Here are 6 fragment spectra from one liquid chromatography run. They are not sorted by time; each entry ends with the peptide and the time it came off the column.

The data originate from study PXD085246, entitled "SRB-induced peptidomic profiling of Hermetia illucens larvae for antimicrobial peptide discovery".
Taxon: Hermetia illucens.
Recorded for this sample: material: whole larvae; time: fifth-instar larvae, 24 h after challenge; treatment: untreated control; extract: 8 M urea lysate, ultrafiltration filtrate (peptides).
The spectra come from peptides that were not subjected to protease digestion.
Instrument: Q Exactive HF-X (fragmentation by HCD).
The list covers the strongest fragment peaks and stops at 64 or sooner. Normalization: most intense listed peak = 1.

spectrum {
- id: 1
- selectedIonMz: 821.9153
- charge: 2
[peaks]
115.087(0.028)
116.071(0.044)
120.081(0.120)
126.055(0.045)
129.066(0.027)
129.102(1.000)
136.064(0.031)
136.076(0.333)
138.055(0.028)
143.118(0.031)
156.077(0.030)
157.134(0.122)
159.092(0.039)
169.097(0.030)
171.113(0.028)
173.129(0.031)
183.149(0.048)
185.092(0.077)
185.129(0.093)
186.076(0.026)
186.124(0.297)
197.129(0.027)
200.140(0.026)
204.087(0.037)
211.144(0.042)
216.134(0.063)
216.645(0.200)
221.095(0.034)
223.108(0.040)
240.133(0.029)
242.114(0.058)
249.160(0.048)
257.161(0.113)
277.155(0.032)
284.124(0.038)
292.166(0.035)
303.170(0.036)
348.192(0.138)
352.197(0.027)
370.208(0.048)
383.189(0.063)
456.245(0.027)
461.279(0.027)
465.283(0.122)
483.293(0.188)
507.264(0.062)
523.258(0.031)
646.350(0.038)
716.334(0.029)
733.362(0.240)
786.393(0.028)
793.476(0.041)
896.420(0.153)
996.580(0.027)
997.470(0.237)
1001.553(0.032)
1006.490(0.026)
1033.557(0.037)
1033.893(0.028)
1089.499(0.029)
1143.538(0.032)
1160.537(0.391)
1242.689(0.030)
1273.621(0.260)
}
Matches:
#1 (ac)-AAGKLYTYPENFRA | 99%
Marked peaks: 120.081 is immonium F, 129.066 is internal AG, 136.076 is immonium Y, 185.092 is b2, 186.124 is internal GK, 242.114 is b3, 249.160 is internal LY-CO, 257.161 is internal AGK, 277.155 is internal LY, 352.197 is b4-H2O, 370.208 is b4, 465.283 is b5-H2O, 483.293 is b5, 507.264 is y4, 646.350 is b6, 716.334 is y6-NH3, 733.362 is y6, 896.420 is y7, 997.470 is y8, 1160.537 is y9, 1273.621 is y10
Eluted at 55.6 min

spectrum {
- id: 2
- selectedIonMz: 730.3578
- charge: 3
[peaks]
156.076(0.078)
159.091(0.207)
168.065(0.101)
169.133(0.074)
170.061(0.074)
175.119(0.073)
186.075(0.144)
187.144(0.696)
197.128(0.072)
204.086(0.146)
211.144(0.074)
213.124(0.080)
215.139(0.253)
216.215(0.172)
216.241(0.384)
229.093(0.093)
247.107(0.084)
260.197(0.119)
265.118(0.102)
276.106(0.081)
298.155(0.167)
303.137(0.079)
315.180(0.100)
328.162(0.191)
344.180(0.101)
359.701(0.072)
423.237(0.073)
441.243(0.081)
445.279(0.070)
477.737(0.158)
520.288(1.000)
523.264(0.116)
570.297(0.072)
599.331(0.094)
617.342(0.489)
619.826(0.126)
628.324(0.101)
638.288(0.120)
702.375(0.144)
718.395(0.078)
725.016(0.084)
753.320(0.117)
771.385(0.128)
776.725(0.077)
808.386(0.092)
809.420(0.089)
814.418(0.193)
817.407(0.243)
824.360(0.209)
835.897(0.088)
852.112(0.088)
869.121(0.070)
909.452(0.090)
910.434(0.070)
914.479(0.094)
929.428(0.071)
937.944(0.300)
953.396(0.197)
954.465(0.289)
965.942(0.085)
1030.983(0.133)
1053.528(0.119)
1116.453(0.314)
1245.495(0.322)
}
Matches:
#1 KWGFETSDGKVHDEQGQLK | 99%
Marked peaks: 159.091 is immonium W, 260.197 is y2, 298.155 is b2-NH3, 315.180 is b2, 445.279 is y4, 477.737 is y8²⁺, 619.826 is y11²⁺, 702.375 is y6, 771.385 is y14²⁺, 817.407 is y7, 835.897 is y15²⁺, 909.452 is y16²⁺, 929.428 is y17-NH3²⁺, 937.944 is y17²⁺, 954.465 is y8, 1030.983 is y18²⁺, 1053.528 is y9
Eluted at 26.2 min

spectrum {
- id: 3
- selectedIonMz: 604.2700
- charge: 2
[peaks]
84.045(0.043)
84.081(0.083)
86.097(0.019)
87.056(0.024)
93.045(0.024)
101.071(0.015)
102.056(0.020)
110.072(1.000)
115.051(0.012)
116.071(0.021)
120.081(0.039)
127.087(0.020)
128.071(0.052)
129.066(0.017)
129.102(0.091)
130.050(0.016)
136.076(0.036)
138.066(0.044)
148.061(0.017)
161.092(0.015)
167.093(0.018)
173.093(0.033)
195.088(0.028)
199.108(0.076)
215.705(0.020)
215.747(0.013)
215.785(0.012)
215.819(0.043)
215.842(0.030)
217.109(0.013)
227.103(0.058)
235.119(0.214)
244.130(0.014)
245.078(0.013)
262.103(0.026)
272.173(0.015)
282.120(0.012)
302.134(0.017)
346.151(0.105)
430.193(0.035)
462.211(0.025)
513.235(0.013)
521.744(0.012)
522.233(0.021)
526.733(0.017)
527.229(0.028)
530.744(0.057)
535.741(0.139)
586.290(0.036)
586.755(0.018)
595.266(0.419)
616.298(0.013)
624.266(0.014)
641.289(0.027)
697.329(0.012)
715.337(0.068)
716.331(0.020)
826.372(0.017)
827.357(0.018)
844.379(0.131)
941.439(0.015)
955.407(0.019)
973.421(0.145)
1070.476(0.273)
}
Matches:
#1 HPEEERPANE | 99%
Marked peaks: 84.045 is immonium E-H2O, 87.056 is immonium N, 102.056 is immonium E, 110.072 is immonium H, 130.050 is y1-H2O, 148.061 is y1, 199.108 is internal PE-CO, 217.109 is b2-H2O, 227.103 is internal PE, 235.119 is b2, 245.078 is y2-NH3, 262.103 is y2, 346.151 is b3-H2O, 430.193 is y4, 521.744 is b9-H2O²⁺, 522.233 is b9-NH3²⁺, 526.733 is y9-H2O²⁺, 527.229 is y9-NH3²⁺, 530.744 is b9²⁺, 535.741 is y9²⁺, 586.290 is y5, 595.266 is precursor-H2O²⁺, 641.289 is internal PEEER, 697.329 is y6-H2O, 715.337 is y6, 826.372 is y7-H2O, 827.357 is y7-NH3, 844.379 is y7, 955.407 is y8-H2O, 973.421 is y8, 1070.476 is y9
Eluted at 6.6 min

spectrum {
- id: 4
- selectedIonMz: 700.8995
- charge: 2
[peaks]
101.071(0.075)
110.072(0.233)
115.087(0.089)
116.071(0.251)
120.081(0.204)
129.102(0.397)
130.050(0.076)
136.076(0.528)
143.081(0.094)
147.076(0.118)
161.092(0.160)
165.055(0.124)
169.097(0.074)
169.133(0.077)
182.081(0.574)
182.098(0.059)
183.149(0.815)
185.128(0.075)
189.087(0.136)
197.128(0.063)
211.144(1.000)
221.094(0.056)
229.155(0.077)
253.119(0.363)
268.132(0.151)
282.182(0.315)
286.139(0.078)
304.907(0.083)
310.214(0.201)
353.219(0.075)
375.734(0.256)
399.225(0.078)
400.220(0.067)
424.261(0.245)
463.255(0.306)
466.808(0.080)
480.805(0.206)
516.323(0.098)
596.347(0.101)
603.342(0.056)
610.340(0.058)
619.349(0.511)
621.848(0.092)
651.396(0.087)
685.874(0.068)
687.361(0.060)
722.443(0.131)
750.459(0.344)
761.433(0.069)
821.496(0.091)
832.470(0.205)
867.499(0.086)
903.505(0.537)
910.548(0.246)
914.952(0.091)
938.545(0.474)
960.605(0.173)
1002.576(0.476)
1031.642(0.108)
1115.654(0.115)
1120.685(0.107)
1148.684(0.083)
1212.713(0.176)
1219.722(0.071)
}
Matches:
#1 STPLVAARAAPLAY | 99%
Marked peaks: 136.076 is immonium Y, 161.092 is a2, 182.081 is y1, 189.087 is b2, 253.119 is y2, 268.132 is b3-H2O, 282.182 is internal APL, 286.139 is b3, 310.214 is internal PLV, 353.219 is internal AAPL, 399.225 is b4, 463.255 is y4, 761.433 is y7, 832.470 is y8, 867.499 is b9, 903.505 is y9, 910.548 is a10, 938.545 is b10, 1002.576 is y10, 1115.654 is y11, 1120.685 is a12, 1148.684 is b12, 1212.713 is y12, 1219.722 is b13
Eluted at 55.3 min

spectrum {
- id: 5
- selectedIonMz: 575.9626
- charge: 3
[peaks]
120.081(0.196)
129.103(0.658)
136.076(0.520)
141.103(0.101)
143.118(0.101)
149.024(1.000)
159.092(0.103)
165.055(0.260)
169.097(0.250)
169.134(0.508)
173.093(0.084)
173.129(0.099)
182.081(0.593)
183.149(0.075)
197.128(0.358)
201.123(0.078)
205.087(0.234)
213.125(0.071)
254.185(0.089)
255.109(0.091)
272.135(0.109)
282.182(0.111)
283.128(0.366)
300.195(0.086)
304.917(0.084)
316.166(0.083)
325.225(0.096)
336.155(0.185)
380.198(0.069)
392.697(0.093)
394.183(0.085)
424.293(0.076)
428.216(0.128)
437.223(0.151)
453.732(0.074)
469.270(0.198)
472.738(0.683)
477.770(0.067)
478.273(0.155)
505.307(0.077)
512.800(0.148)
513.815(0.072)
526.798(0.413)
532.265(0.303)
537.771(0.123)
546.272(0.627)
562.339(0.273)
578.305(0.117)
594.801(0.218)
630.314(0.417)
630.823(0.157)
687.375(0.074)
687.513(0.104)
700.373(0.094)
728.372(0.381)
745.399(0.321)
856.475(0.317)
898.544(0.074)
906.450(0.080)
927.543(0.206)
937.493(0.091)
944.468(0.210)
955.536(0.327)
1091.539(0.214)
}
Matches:
#1 NAHAIAHSAAFPAIATY | 99%
Marked peaks: 120.081 is immonium F, 136.076 is immonium Y, 182.081 is y1, 282.182 is internal PAI, 283.128 is y2, 316.166 is internal AFP, 336.155 is y3-H2O, 392.697 is b8-H2O²⁺, 394.183 is b4, 428.216 is b9-H2O²⁺, 437.223 is b9²⁺, 472.738 is b10²⁺, 546.272 is b11²⁺, 578.305 is b6, 594.801 is b12²⁺, 630.314 is b13²⁺, 944.468 is b10, 1091.539 is b11
Eluted at 48.6 min

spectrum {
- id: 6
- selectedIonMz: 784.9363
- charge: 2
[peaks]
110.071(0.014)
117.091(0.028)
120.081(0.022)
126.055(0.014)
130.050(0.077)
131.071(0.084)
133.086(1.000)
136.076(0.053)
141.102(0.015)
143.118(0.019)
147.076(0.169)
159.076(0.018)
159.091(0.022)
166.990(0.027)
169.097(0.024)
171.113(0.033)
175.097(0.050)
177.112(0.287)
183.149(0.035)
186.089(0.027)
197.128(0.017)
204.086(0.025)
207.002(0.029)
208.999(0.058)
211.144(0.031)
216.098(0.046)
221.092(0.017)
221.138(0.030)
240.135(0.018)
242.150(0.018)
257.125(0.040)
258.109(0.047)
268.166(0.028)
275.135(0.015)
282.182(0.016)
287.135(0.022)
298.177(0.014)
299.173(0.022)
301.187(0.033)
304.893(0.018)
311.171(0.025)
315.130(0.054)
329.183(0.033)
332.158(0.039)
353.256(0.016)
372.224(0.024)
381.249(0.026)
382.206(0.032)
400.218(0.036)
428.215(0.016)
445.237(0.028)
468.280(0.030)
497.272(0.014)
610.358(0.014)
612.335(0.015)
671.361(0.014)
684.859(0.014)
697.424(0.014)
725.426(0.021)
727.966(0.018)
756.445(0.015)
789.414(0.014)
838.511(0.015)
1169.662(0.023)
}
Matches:
#1 SAGLAPIGLSSGLLGQQ | 99%
Marked peaks: 130.050 is y1-NH3, 147.076 is y1, 159.076 is b2, 216.098 is b3, 242.150 is internal AGL, 257.125 is y2-H2O, 258.109 is y2-NH3, 268.166 is internal PIG, 275.135 is y2, 282.182 is internal LAP, 299.173 is internal LGQ, 301.187 is a4, 311.171 is b4-H2O, 315.130 is y3-NH3, 329.183 is b4, 332.158 is y3, 372.224 is a5, 381.249 is internal PIGL, 382.206 is b5-H2O, 400.218 is b5, 428.215 is y4-NH3, 445.237 is y4, 468.280 is internal PIGLS, 497.272 is b6, 610.358 is b7, 789.414 is y8, 1169.662 is y12
Eluted at 72.8 min